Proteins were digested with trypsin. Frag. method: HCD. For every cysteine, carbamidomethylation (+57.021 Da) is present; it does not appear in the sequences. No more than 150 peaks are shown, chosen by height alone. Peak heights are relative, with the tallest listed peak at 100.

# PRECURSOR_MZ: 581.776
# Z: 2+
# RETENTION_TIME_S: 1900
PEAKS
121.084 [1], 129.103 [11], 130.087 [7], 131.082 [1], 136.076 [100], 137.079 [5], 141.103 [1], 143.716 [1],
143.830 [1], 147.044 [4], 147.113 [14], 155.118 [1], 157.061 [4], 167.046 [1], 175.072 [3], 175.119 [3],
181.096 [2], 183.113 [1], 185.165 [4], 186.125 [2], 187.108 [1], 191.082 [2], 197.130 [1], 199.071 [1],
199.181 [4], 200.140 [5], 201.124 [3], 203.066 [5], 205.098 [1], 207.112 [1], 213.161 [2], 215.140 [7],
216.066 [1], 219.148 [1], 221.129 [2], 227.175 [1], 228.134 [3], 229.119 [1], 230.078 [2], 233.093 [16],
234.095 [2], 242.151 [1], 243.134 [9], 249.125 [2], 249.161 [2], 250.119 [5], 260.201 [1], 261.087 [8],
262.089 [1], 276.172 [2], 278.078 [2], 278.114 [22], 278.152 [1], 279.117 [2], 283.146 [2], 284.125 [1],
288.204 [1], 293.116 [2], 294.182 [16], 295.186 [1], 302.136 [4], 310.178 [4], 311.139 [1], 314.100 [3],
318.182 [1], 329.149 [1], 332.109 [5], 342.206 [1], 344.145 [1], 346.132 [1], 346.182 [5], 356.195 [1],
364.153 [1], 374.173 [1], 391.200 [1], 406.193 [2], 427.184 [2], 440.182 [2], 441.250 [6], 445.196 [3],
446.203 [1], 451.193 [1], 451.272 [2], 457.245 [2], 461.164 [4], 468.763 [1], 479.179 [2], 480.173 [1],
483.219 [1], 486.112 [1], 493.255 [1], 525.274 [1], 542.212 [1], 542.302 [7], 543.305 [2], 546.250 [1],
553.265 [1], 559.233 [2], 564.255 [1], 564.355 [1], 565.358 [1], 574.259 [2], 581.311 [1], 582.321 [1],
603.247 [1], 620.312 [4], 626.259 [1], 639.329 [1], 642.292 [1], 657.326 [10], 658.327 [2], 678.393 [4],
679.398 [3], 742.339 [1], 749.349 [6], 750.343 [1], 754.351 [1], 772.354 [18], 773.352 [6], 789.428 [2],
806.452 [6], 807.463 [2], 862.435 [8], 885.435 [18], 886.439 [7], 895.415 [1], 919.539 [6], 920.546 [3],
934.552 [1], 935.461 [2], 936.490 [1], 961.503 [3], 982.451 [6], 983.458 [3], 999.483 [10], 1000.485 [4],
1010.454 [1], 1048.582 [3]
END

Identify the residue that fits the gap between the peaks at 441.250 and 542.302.
Peak-to-peak difference 101.052; matches threonine (T), residue mass 101.048.

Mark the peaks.
immonium Y at 136.08 | b2 at 278.11 | y7 at 885.44 | y6 at 772.35 | y2 at 294.18 | y1 at 147.11 | y1-H2O at 129.10 | y8 at 999.48 | y5 at 657.33 | b2-NH3 at 261.09 | y7 M+1 at 886.44 | y4 at 542.30 | y1-NH3 at 130.09 | y8-NH3 at 982.45 | y3 at 441.25 | y6 M+1 at 773.35 | a2 at 250.12 | internal-DDT at 332.11 | immonium Y M+1 at 137.08 | internal-NI-CO at 200.14 | y8 M+1 at 1000.49 | internal-ID-CO at 201.12 | internal-NI at 228.13 | y8-NH3 M+1 at 983.46 | internal-DDT-H2O at 314.10 | internal-IDDT at 445.20 | y5 M+1 at 658.33 | y2-H2O at 276.17 | b2 M+1 at 279.12 | internal-DDTF at 479.18 | internal-TF at 249.13 | y4 M+1 at 543.31 | internal-TF-CO at 221.13 | internal-ID at 229.12 | y2 M+1 at 295.19 | internal-DTF at 364.15 | y4-NH3 at 525.27 | internal-IDD at 344.15 | b2-NH3 M+1 at 262.09 | b5-H2O at 603.25 | internal-IDDT M+1 at 446.20 | b3-NH3 at 374.17 | b3 at 391.20

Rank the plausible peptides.
YNIDDTFFK (firm, 99%)

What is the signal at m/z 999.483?
The peak at m/z 999.483 is assigned to y8, which represents the last 8 residues (NIDDTFFK), charge 1+.